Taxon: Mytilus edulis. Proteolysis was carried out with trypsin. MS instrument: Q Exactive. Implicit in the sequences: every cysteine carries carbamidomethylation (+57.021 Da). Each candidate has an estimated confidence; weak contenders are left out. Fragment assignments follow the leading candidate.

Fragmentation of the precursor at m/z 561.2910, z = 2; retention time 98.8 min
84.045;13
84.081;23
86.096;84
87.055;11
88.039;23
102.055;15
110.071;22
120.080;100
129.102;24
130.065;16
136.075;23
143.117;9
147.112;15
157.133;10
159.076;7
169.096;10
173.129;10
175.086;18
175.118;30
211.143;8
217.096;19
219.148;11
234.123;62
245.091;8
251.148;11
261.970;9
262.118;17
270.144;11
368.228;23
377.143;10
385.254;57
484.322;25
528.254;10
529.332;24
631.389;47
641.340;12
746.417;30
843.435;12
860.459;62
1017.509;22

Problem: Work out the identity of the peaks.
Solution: 86.096: immonium L/I, 87.055: a1, 88.039: immonium D, 120.080: immonium F, 175.118: y1, 211.143: internal PL, 234.123: a2, 245.091: b2-NH3, 262.118: b2, 368.228: y3-NH3, 377.143: internal FND, 385.254: y3, 484.322: y4, 631.389: y5, 746.417: y6, 843.435: y7-NH3, 860.459: y7

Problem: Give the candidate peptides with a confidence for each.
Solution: NFNDFVPLR, near certain, 99%

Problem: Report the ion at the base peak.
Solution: Peak m/z 120.080 -> immonium F: the immonium ion of phenylalanine.

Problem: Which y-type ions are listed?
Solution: y1, y3, y4, y5, y6 and y7.

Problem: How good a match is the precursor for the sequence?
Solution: Since the calculated m/z is 561.2905, the error works out to +0.8 ppm.